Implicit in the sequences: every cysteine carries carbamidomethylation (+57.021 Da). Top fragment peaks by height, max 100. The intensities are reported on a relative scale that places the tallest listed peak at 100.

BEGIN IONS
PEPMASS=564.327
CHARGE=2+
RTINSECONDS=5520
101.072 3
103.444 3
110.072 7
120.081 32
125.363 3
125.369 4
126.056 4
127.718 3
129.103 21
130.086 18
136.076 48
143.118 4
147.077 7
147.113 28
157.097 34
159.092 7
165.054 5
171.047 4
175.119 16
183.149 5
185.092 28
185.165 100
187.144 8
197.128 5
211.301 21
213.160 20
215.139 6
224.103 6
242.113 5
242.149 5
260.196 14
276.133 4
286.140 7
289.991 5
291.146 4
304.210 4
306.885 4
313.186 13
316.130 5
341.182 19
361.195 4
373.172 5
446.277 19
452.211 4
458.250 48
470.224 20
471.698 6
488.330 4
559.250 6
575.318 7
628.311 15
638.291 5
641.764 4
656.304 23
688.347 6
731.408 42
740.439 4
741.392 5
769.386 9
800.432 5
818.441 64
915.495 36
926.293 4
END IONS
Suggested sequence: VIPSGVEWIK 0.99
PTMs: none
Matched intensity: 66%
Cleavages seen: 7 of 9
Source protein: Sulfide:quinone oxidoreductase, mitochondrial (SQOR, Q9Y6N5)
Organism: Homo sapiens
Annotated peaks:
ion	m/z
a2	185.165
y7	818.441
y8 2+	458.250
y6	731.408
y8	915.495
int. GV	157.097
int. PS	185.092
y1	147.113
int. PSGVEW	656.304
y1-H2O	129.103
int. PSGVE	470.224
b2	213.160
int. PSGV	341.182
y3	446.277
y1-NH3	130.086
y2	260.196
W immonium	159.092
y4	575.318
int. GVE	286.140
int. PSG-H2O	224.103
int. EW	316.130
int. SGVE	373.172
int. PSG	242.113
y7-H2O	800.432

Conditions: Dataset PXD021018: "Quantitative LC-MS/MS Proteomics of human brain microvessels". Organism: Homo sapiens. Sample details: material: brain microvessels; extract: tryptic peptides (FASP). The digest was prepared with trypsin. Acquisition: HCD on Q Exactive HF.